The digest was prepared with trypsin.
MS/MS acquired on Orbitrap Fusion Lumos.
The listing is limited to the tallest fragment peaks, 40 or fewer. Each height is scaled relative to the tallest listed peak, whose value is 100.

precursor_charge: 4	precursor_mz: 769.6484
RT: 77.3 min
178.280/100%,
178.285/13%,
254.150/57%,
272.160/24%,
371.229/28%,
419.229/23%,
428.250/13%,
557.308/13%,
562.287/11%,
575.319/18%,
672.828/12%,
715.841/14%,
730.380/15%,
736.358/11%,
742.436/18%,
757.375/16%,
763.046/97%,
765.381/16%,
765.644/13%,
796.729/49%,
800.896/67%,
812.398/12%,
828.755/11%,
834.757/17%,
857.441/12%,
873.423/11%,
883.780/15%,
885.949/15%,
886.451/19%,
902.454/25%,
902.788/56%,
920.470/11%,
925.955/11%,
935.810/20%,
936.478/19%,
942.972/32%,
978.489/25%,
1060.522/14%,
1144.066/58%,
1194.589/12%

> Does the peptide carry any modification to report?
Modifications to report: none.

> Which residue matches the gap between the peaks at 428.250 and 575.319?
Here the gap is 147.069, a match for phenylalanine (F) with its residue mass of 147.068.

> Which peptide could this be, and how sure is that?
1. GTIVGFLTPAYANGIAVSGYHLHFIDEGR [0.99]

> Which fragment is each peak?
736.36  y6
873.42  y7
562.29  y9 2+
715.84  y12 2+
765.38  y13 2+
800.90  y14 2+
857.44  y15 2+
885.95  y16 2+
942.97  y17 2+
978.49  y18 2+
1144.07  y21 2+
763.05  y21 3+
1194.59  y22 2+
796.73  y22 3+
902.45  y25 3+
272.16  b3
371.23  b4
428.25  b5
575.32  b6
254.15  b3-H2O
557.31  b6-H2O
419.23  internal GFLT
886.45  y16 2+ isotope
902.79  y25 3+ isotope

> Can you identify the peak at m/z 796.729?
The m/z 796.729 peak is y22 3+, meaning the last 22 residues (TPAYANGIAVSGYHLHFIDEGR), charge 3+.

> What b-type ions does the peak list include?
b3, b4, b5 and b6.